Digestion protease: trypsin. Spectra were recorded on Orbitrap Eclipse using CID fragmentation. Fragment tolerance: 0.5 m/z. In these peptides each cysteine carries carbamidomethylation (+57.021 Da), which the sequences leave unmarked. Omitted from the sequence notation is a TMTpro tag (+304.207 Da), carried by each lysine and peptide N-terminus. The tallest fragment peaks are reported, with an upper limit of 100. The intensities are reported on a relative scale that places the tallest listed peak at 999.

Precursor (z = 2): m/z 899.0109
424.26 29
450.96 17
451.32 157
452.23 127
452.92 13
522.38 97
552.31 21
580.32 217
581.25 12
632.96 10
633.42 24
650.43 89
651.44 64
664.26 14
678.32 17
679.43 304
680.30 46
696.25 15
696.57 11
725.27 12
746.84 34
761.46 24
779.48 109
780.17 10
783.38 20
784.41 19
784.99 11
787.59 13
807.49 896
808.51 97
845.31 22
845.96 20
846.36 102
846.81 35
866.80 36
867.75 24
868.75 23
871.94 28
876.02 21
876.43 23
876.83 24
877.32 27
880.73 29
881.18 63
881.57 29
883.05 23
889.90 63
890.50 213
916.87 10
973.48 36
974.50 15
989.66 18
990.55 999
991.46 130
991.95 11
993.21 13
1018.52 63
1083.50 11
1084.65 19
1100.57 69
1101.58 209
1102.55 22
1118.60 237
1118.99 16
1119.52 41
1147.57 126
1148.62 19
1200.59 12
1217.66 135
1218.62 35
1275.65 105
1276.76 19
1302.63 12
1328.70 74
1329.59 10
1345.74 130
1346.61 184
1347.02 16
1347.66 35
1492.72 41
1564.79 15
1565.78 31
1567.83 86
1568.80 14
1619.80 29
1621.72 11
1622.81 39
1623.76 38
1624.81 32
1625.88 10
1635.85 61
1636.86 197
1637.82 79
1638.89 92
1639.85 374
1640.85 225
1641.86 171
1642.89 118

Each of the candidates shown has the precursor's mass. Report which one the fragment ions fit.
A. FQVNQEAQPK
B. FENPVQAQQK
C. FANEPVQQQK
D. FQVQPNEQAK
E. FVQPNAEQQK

D, which is FQVQPNEQAK.

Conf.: very high
Fragment assignments: 990.55 -> y6 | 807.49 -> b4 | 679.43 -> b3 | 1118.60 -> y7 | 580.32 -> b2 | 1101.58 -> y7-NH3 | 1346.61 -> b9 | 451.32 -> y1 | 1217.66 -> y8 | 1345.74 -> y9 | 991.46 -> y6 iso1 | 452.23 -> b1 | 1147.57 -> b7 | 779.48 -> y4 | 1275.65 -> b8 | 522.38 -> y2 | 808.51 -> b4 iso1 | 650.43 -> y3 | 1100.57 -> y7-H2O | 1018.52 -> b6 | 680.30 -> b3 iso1 | 973.48 -> y6-NH3 | 1218.62 -> y8 iso1 | 424.26 -> a1 | 761.46 -> y4-H2O | 633.42 -> y3-NH3 | 1102.55 -> y7-NH3 iso1 | 552.31 -> a2 | 1148.62 -> b7 iso1 | 1276.76 -> b8 iso1 | 974.50 -> y6-NH3 iso1 | 581.25 -> b2 iso1